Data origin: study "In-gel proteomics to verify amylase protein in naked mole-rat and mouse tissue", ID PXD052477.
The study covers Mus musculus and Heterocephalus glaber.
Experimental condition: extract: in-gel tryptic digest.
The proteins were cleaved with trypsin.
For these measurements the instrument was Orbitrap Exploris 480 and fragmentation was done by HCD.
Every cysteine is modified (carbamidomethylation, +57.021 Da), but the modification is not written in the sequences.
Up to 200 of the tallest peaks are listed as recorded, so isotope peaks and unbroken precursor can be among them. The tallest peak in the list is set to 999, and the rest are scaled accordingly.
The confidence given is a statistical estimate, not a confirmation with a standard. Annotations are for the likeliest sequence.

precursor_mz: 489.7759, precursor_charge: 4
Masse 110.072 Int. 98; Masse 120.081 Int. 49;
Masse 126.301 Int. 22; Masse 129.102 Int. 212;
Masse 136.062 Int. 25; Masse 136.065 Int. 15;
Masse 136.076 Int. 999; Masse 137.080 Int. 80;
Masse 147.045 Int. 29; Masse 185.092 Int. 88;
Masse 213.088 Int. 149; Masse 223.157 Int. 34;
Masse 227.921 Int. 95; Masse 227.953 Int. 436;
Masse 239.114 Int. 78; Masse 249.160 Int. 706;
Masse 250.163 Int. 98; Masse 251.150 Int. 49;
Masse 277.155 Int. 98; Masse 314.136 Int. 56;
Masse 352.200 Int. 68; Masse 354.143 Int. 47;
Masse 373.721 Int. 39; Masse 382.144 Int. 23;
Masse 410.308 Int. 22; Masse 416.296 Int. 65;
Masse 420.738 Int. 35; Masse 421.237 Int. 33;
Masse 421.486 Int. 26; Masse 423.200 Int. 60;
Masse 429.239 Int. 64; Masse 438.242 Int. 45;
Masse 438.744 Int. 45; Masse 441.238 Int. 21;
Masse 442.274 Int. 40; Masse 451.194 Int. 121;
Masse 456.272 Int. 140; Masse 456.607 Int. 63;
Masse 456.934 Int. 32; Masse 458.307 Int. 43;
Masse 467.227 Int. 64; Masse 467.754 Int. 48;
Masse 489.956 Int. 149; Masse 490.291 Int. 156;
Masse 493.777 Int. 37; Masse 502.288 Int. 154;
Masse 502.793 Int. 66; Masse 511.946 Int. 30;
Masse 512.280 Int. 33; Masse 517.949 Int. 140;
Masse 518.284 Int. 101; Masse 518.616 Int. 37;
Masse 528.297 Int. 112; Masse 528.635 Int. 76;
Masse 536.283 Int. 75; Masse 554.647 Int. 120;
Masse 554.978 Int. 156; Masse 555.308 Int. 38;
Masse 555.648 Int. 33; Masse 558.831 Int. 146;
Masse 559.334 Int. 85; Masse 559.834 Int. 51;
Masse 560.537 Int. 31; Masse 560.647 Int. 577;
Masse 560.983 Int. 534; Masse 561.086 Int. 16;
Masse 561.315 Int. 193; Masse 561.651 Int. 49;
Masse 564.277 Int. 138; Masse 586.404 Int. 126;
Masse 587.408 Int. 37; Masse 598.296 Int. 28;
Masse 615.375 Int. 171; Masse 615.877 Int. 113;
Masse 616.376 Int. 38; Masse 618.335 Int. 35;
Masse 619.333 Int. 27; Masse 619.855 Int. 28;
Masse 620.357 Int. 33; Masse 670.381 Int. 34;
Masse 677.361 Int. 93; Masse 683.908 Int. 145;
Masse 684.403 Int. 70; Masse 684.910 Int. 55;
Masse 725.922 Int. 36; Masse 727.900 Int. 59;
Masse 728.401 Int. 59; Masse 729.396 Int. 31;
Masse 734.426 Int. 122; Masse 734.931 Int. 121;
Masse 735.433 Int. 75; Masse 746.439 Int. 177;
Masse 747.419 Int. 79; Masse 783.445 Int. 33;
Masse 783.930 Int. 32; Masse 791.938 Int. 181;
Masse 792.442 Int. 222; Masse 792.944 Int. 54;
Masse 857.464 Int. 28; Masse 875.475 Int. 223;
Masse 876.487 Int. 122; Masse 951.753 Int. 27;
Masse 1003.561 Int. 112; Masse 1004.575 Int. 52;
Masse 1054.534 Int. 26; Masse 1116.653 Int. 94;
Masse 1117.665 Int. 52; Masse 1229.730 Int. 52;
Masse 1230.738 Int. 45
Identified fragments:
416.296 y3 +LRK
586.404 y5 +GL
746.439 y6 +C
373.721 y6 2+
875.475 y7 +E
438.242 y7 2+
1003.561 y8 +K
502.288 y8 2+
1116.653 y9 +L
558.831 y9 2+
1229.730 y10 +L
615.375 y10 2+
683.908 y11 2+ +H
456.272 y11 3+
734.426 y12 2+ +T
791.938 y13 2+ +D
528.297 y13 3+
560.647 y14 3+ +P
420.738 y14 4+
277.155 b2 +YL
129.102 y1-H2O
857.464 y7-H2O
429.239 y7-H2O 2+
493.777 y8-NH3 2+
725.922 y12-NH3 2+
249.160 a2
185.092 int PD-CO
213.088 int PD
223.157 int HL-CO
239.114 int TH
251.150 int HL
314.136 int PDT
352.200 int THL
354.143 int DTH
451.194 int PDTH
467.227 int DTHL
564.277 int PDTHL
677.361 int PDTHLL
110.072 immonium H
136.076 immonium Y
137.080 immonium Y 13C
250.163 a2 13C
438.744 y7 2+ 13C
456.607 y11 3+ 13C
502.793 y8 2+ 13C
528.635 y13 3+ 13C
559.334 y9 2+ 13C
559.834 y9 2+ 13C2
560.983 y14 3+ 13C
561.315 y14 3+ 13C2
561.651 y14 3+ 13C3
587.408 y5 13C
615.877 y10 2+ 13C
616.376 y10 2+ 13C2
734.931 y12 2+ 13C
735.433 y12 2+ 13C2
792.442 y13 2+ 13C
792.944 y13 2+ 13C2
1117.665 y9 13C
1230.738 y10 13C
Sequence: YLPDTHLLKECGLLRK [0.99]
Elemental formula: C88H146N24O24S
Calculated mass: 1955.0663 Da
Cleavages seen: 11 of 15
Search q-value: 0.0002
Observed mass: 1955.074 Da
Order taken from the database: Y1-L2, G12-L13, L14-K16